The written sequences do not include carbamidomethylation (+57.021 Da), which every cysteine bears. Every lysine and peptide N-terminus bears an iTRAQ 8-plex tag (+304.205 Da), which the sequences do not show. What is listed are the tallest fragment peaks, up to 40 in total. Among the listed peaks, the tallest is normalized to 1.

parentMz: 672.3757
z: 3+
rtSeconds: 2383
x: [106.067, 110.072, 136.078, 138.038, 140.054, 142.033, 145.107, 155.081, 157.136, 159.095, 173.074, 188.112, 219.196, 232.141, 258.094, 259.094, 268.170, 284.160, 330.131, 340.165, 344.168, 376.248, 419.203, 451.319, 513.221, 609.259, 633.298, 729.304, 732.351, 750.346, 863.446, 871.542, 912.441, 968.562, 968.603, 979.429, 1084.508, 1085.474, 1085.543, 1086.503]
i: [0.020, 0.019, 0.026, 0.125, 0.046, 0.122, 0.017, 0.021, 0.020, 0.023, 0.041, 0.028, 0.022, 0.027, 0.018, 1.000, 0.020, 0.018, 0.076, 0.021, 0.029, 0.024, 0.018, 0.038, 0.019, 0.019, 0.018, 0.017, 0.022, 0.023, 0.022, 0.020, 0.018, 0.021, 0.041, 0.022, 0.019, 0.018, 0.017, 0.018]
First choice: ADDGSILAPGLAATLAVR, 0.90
Mods: only the fixed ones
Molecular formula: C81[13C]7H151N24[15N]O28
Precursor mass error: -15.5 ppm
Intensity explained: 7%
Bonds covered: 5 of 17
Order not shown by the fragments: D2-S5, L7-A8, G10-R18
Fragment annotation:
b1: 376.248
b5-H2O: 732.351
b5: 750.346
b6: 863.446
y9: 871.542
y10: 968.603

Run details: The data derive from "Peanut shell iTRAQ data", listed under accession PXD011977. Sampled organism(s): Arachis hypogaea. Digestion was done with trypsin. MS/MS acquired on TripleTOF 5600.